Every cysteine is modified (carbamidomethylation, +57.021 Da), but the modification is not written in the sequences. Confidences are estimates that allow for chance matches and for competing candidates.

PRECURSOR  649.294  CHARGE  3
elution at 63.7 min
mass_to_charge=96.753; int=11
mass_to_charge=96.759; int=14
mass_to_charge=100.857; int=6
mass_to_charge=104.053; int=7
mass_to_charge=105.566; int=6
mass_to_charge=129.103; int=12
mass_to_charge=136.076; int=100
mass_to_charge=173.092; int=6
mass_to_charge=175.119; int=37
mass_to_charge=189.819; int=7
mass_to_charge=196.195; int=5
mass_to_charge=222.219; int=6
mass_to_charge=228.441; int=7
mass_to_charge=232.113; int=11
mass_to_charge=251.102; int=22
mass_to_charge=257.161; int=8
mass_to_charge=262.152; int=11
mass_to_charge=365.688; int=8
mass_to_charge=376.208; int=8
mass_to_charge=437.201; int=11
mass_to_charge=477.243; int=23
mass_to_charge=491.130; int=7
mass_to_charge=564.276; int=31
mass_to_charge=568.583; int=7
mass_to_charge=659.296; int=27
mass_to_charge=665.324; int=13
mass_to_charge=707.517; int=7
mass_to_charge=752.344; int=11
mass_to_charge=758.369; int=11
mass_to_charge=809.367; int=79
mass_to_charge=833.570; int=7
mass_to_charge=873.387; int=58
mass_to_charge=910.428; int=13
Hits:
  AGRENMVDYTGSTSSQSR - 99%
Monoisotopic mass: 1944.8596 Da
Matched intensity: 57%
Backbone bonds with an ion: 9 of 17
Protein: Doublecortin domain-containing protein (TRIADDRAFT_54943, B3RTF1)
Order taken from the database: A1-M6, T10-S12, S15-Q16
Assignments:
175.119: y1
262.152: y2
477.243: y4
564.276: y5
665.324: y6
910.428: y9
659.296: b6
758.369: b7
873.387: b8
437.201: b8++
104.053: M immonium
136.076: Y immonium

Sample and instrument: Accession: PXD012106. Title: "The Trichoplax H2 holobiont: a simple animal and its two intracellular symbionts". The sample derives from Trichoplax sp. H2. Recorded for this sample: material: whole animals. The peptides result from digestion with trypsin. Precursors were fragmented using HCD; instrument: Q Exactive.